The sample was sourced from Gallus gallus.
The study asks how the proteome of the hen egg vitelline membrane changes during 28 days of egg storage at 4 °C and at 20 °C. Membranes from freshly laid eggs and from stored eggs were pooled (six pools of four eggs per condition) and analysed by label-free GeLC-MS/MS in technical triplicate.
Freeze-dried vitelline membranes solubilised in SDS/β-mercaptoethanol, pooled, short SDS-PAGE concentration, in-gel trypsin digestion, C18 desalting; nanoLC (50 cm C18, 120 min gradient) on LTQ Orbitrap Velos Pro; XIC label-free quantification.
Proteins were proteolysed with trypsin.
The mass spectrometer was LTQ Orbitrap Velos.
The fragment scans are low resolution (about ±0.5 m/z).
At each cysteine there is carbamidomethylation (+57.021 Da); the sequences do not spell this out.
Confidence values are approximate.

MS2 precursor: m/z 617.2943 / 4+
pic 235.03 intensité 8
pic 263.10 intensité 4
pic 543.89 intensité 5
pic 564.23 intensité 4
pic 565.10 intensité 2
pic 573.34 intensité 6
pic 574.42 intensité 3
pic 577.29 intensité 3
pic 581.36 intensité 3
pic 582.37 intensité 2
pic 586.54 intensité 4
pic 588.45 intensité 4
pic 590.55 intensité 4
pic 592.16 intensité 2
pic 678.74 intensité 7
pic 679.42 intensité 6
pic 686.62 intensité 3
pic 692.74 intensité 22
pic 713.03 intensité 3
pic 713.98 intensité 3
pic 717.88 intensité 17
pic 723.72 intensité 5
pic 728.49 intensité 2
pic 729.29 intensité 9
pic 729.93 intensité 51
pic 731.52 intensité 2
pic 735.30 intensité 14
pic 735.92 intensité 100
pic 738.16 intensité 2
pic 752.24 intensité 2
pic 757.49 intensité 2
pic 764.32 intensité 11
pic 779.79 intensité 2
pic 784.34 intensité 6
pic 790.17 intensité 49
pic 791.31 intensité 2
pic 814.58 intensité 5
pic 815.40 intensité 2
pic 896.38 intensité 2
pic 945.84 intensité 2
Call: VYEGKVYTGLCNWYEKWDR 99%
Modifications: only the fixed ones; Molecular formula: C114H160N28O32S; Monoisotopic mass: 2465.1474 Da; Error: +0.3 ppm; Intensity explained: 31%; Bonds covered: 8 of 18; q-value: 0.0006; Protein's organism: Gallus gallus; Neutral mass: 2465.148 Da; Residues whose order the peaks leave open: E3-K5, V6-Y7, C11-W13, Y14-R19
Peak identities:
pic 235.03 intensité 8 "unassigned"
pic 263.10 intensité 4 "b2"
pic 543.89 intensité 5 "unassigned"
pic 564.23 intensité 4 "unassigned"
pic 565.10 intensité 2 "unassigned"
pic 573.34 intensité 6 "unassigned"
pic 574.42 intensité 3 "unassigned"
pic 577.29 intensité 3 "b5"
pic 581.36 intensité 3 "unassigned"
pic 582.37 intensité 2 "unassigned"
pic 586.54 intensité 4 "unassigned"
pic 588.45 intensité 4 "unassigned"
pic 590.55 intensité 4 "unassigned"
pic 592.16 intensité 2 "unassigned"
pic 678.74 intensité 7 "y9^2"
pic 679.42 intensité 6 "unassigned"
pic 686.62 intensité 3 "unassigned"
pic 692.74 intensité 22 "b12^2 or y16^3"
pic 713.03 intensité 3 "unassigned"
pic 713.98 intensité 3 "unassigned"
pic 717.88 intensité 17 "unassigned"
pic 723.72 intensité 5 "unassigned"
pic 728.49 intensité 2 "unassigned"
pic 729.29 intensité 9 "unassigned"
pic 729.93 intensité 51 "unassigned"
pic 731.52 intensité 2 "unassigned"
pic 735.30 intensité 14 "y10^2"
pic 735.92 intensité 100 "unassigned"
pic 738.16 intensité 2 "unassigned"
pic 752.24 intensité 2 "unassigned"
pic 757.49 intensité 2 "unassigned"
pic 764.32 intensité 11 "y11^2"
pic 779.79 intensité 2 "unassigned"
pic 784.34 intensité 6 "unassigned"
pic 790.17 intensité 49 "y18^3"
pic 791.31 intensité 2 "unassigned"
pic 814.58 intensité 5 "y12^2"
pic 815.40 intensité 2 "unassigned"
pic 896.38 intensité 2 "y6"
pic 945.84 intensité 2 "unassigned"